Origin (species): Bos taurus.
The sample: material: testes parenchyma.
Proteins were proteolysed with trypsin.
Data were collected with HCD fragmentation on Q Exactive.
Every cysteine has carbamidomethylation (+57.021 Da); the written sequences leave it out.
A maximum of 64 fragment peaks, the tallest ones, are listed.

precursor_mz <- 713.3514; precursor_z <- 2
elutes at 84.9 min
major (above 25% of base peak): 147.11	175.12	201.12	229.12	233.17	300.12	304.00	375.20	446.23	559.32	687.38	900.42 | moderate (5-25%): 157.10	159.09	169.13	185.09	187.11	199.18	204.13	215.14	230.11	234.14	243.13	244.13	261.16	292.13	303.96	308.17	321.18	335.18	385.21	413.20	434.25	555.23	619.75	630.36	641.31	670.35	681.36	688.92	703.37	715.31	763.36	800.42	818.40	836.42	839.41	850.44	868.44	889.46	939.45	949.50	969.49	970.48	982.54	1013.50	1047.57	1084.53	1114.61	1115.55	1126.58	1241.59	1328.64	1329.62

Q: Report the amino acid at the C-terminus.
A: Lysine, K.

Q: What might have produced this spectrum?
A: PSDLLDM(+15.99)FGISSK (confidence 0.99)

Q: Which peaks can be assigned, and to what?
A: 147.11 (y1) | 157.10 (a2) | 185.09 (b2) | 234.14 (y2) | 300.12 (b3) | 321.18 (y3) | 385.21 (a4) | 413.20 (b4) | 641.31 (b6) | 836.42 (y8-CH4SO) | 900.42 (y8) | 949.50 (y9-CH4SO) | 1013.50 (y9) | 1126.58 (y10) | 1241.59 (y11) | 1328.64 (y12)

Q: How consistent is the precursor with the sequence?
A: +1.8 ppm, based on a calculated m/z of 713.3501.

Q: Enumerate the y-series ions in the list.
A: y1, y2, y3, y8, y9, y10, y11 and y12.

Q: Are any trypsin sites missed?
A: No missed sites.